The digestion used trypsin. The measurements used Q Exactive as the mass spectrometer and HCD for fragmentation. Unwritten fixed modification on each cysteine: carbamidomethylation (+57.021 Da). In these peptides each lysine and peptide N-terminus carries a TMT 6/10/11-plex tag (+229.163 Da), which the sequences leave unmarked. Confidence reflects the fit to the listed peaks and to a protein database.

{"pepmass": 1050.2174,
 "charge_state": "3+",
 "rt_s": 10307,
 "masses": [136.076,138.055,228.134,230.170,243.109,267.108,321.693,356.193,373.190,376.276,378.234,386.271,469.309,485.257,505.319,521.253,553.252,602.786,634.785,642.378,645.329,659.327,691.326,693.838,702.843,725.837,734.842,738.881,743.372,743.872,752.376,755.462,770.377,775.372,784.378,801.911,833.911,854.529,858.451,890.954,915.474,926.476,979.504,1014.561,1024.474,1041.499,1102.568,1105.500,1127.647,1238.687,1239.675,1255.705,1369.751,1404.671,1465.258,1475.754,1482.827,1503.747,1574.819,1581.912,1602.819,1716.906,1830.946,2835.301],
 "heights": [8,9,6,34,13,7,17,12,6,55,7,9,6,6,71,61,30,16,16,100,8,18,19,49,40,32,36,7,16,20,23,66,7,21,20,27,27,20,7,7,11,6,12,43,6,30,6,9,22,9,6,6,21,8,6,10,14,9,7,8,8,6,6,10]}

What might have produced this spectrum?
1. RM(+15.99)PCAEDYLSVVLNQLCVLHEK 99%

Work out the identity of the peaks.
{"y_1+": 376.28, "y_2+": 505.32, "y_3+": 642.38, "y_3++": 321.69, "y_4+": 755.46, "y_4++": 378.23, "y_5+": 854.53, "y_6+": 1014.56, "y_7+": 1127.65, "y_8+": 1255.71, "y_9+": 1369.75, "y_10+": 1482.83, "y_11+": 1581.91, "b_1+": 386.27, "b_7+": 1105.50, "b_7++": 553.25, "b_8++": 634.79, "b_9++": 691.33, "b_10++": 734.84, "b_11++": 784.38, "b_12++": 833.91, "y_8-NH3+": 1238.69, "b_2-CH4SO+": 469.31, "b_6-CH4SO+": 926.48, "b_7-CH4SO+": 1041.50, "b_10-CH4SO+": 1404.67, "b_10-H2O++": 725.84, "b_11-CH4SO+": 1503.75, "b_11-H2O++": 775.37, "b_12-CH4SO+": 1602.82, "precursor++": 1574.82, "internal LN": 228.13, "internal NQ": 243.11, "internal HE": 267.11, "internal LNQ": 356.19, "internal LCV": 373.19, "immonium Y": 136.08, "whole tag": 230.17}

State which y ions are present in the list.
y1, y2, y3, y4, y5, y6, y7, y8, y9, y10 and y11.

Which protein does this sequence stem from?
Albumin (ALB, P02768), residues 469 to 490.

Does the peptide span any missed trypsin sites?
Yes: after R1 (1 in all).